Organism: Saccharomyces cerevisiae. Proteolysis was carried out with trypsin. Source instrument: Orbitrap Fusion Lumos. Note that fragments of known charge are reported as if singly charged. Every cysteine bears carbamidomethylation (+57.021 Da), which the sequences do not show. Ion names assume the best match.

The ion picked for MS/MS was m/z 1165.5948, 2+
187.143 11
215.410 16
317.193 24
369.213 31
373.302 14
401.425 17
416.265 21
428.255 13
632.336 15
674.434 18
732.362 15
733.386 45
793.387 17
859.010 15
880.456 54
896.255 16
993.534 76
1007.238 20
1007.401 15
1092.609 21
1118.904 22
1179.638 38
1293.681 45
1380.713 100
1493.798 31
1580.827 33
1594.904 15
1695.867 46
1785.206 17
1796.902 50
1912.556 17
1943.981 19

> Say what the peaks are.
| m/z | ion |
|---|---|
| 187.143 | a2 |
| 317.193 | y3 |
| 369.213 | b4-H2O |
| 416.265 | y4 |
| 632.336 | y6 |
| 732.362 | b7-H2O |
| 733.386 | y7 |
| 880.456 | y8 |
| 993.534 | y9 |
| 1092.609 | y10 |
| 1179.638 | y11 |
| 1293.681 | y12 |
| 1380.713 | y13 |
| 1493.798 | y14 |
| 1580.827 | y15 |
| 1695.867 | y16 |
| 1796.902 | y17 |
| 1943.981 | y18 |

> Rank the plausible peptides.
1. TLTAFTDSLSNSVLFTTDVAAR (99%)

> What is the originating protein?
ATP-dependent rRNA helicase SPB4 (SPB4, P25808), residues 311 to 332.

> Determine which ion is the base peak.
The m/z 1380.713 peak is y13, meaning the last 13 residues (SNSVLFTTDVAAR), charge 1+.

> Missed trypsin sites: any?
No missed sites.